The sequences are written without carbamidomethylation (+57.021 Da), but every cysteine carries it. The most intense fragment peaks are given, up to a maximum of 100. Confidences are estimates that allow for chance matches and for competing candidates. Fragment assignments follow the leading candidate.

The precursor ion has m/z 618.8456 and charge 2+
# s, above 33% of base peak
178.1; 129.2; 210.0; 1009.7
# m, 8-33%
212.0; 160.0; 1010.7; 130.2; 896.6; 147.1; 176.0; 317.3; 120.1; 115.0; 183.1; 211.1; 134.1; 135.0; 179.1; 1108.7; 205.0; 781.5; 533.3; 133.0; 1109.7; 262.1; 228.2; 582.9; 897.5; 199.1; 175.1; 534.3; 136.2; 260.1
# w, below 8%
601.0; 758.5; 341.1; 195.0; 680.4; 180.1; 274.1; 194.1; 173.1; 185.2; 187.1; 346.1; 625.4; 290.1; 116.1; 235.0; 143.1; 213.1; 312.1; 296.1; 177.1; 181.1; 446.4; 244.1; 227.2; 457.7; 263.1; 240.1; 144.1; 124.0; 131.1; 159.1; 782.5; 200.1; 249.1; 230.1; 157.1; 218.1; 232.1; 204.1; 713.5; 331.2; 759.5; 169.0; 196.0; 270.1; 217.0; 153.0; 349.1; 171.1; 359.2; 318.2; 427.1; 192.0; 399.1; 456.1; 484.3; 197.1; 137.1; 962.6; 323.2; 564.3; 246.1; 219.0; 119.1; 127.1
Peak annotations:
| m/z | ion |
|---|---|
| 120.1 | F immonium |
| 129.2 | y1-H2O |
| 147.1 | y1 |
| 210.0 | b2-H2O |
| 228.2 | b2 |
| 260.1 | y2 |
| 317.3 | y3 |
| 323.2 | b3-H2O |
| 446.4 | y4 |
| 533.3 | y5 |
| 680.4 | y6 |
| 781.5 | y7 |
| 782.5 | y7 isotope |
| 896.6 | y8 |
| 897.5 | y8 isotope |
| 1009.7 | y9 |
| 1010.7 | y9 isotope |
| 1108.7 | y10 |
Proposed sequence: KVLDTFSEGLK
Est. probability: 99%
Alternative assignments: none found
Cleavages seen: 10 of 10 | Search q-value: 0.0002

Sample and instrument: Digestion of the proteins employed trypsin. Fragmented by HCD. The fragment scans are low resolution (about ±0.5 m/z).